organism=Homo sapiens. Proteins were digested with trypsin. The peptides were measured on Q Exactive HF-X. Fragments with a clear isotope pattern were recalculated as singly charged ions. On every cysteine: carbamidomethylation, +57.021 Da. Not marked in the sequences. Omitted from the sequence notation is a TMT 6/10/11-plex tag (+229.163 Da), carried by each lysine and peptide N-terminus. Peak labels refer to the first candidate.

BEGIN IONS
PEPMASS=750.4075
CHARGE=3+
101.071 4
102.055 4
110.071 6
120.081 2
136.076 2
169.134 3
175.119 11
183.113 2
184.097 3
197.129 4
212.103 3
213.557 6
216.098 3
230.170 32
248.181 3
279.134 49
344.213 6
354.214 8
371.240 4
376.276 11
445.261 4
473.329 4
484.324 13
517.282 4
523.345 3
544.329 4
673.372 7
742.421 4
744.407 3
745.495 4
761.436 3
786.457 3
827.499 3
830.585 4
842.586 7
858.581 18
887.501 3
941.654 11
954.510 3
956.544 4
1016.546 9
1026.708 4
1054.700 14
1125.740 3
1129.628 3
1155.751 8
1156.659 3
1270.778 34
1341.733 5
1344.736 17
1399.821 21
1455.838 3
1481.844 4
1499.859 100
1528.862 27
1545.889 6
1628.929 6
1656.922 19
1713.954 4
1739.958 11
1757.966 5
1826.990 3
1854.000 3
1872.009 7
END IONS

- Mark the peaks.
  y2 (279.134), b8 (1270.778), cleaved tag (230.170), b10 (1528.862), b9 (1399.821), b11 (1656.922), b4 (858.581), b6 (1054.700), b12-H2O (1739.958), b7 (1155.751), b13 (1872.009), a11 (1628.929), b12 (1757.966), imm Q (101.071), a6 (1026.708), imm E (102.055), a4 (830.585), b3 (745.495), prec-H2O+++ (744.407), b13-H2O (1854.000), imm Y (136.076)

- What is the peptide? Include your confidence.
  - TGKIPVTDEEQTNVPY, very strong

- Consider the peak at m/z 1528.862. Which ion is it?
  The ion observed at m/z 1528.862 is b10. It represents the first 10 residues (TGKIPVTDEE), charge 1+.